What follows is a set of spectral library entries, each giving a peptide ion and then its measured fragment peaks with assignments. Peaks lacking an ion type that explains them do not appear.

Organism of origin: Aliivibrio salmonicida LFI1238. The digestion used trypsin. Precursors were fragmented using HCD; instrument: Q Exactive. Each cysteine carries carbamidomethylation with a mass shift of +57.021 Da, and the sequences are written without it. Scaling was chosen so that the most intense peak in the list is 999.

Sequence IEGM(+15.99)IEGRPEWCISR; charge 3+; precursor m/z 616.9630
158.092	61	y1-NH3
159.091	89	W immonium
175.119	288	y1
215.139	626	a2
243.134	342	b2
245.125	42	y2-NH3
300.155	124	b3
447.189	52	b4
580.784	325	y9^2+
636.300	42	y10-H2O^2+
645.306	297	y10^2+
701.848	284	y11^2+
721.340	86	y5
771.877	999	y13-CH4SO^2+
803.876	429	y13^2+
836.398	459	y14-CH4SO^2+
868.398	265	y14^2+
947.440	187	y7
Posterior probability: 99%

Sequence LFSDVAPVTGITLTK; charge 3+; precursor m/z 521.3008
120.081	999	F immonium
129.102	674	y1-H2O
130.086	186	y1-NH3
147.113	305	y1
233.165	479	a2
248.160	296	y2
254.150	109	int(TGI-H2O)
261.158	214	b2
272.160	106	int(TGI)
298.176	124	int(PVT)
302.135	297	int(SDV)
350.135	145	int(FSD)
355.197	201	int(PVTG)
361.245	115	y3
373.172	120	int(SDVA)
456.281	121	y9-H2O^2+
462.293	235	y4
468.281	99	int(PVTGI)
575.375	87	y5
632.398	359	y6
633.326	204	b6
733.445	619	y7
814.504	205	y8-H2O
832.514	121	y8
911.558	98	y9-H2O
929.567	231	y9
Posterior probability: 99%

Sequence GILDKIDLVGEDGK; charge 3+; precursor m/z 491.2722
102.055	20	E immonium
129.102	542	y1-H2O
130.086	43	y1-NH3
143.118	999	a2
147.113	70	y1
157.097	20	int(VG)
159.076	24	int(GE-CO)
171.113	168	b2
186.124	51	y2-H2O
187.071	38	int(GE)
187.108	17	y2-NH3
201.123	52	int(LD-CO)
204.134	285	y2
229.118	62	int(LD)
244.129	91	int(DK)
284.197	16	b3
286.139	14	int(VGE)
301.150	24	y3-H2O
302.098	17	int(GED)
319.161	157	y3
342.202	21	int(ILD)
357.213	78	int(LDK)
385.208	13	int(DLVG)
399.224	21	b4
401.166	13	int(VGED)
430.193	23	y4-H2O
448.203	28	y4
470.297	79	int(ILDK)
472.240	28	int(DKID)
487.214	28	y5-H2O
505.225	368	y5
537.295	50	y10^2+
594.809	31	y11^2+
604.293	117	y6
640.404	20	b6
651.350	40	y12^2+
717.377	54	y7
755.429	72	b7
832.403	146	y8
868.512	46	b8
945.487	79	y9
Posterior probability: 99%

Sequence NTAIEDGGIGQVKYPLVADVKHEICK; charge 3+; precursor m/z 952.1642
198.087	120	b2-H2O
199.071	130	b2-NH3
211.144	58	int(PL)
216.098	999	b2
228.170	66	int(VK)
243.134	32	int(IE)
259.140	103	a3
267.109	48	int(HE)
269.124	183	b3-H2O
270.108	71	b3-NH3
285.155	40	int(GQV)
287.135	440	b3
289.132	31	y2-H2O
299.171	29	int(IGQ)
307.143	155	y2
310.213	33	int(PLV)
362.183	36	int(HEI-H2O)
380.192	38	int(HEI)
400.219	93	b4
420.227	83	y3
457.249	49	y7^2+
496.279	36	int(PLVAD)
531.258	30	y4-H2O
549.270	80	y4
599.817	29	y10^2+
686.328	197	y5
704.884	83	y12^2+
814.423	95	y6
850.465	31	y14^2+
913.491	132	y7
992.539	81	y17^2+
993.040	108	y17^2+ isotope
1028.519	61	y8
1099.556	164	y9
1106.102	127	y20^2+
1163.617	100	y21^2+
1198.622	61	y10
1219.133	55	y22-H2O^2+
1219.631	97	y22-NH3^2+
1228.135	140	y22^2+
1284.679	103	y23^2+
1311.705	35	y11
1320.198	54	y24^2+
1408.762	334	y12
1571.824	123	y13
1699.924	61	y14
Posterior probability: 99%

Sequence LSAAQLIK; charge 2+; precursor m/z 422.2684
84.081	21	K-NH3 immonium
86.097	999	L/I immonium
101.071	30	Q immonium
129.102	30	y1-H2O
130.086	19	y1-NH3
147.113	44	y1
159.076	14	int(SA)
173.128	141	a2
183.113	35	b2-H2O
200.103	25	int(AQ)
201.123	75	b2
242.150	10	int(QL)
254.149	13	b3-H2O
260.196	18	y2
271.140	48	int(AAQ)
313.187	12	int(AQL)
358.174	15	int(SAAQ)
373.280	19	y3
384.224	25	int(AAQL)
453.245	10	b5-H2O
471.255	22	b5
572.377	25	y5
643.414	41	y6
730.445	38	y7
Posterior probability: 99%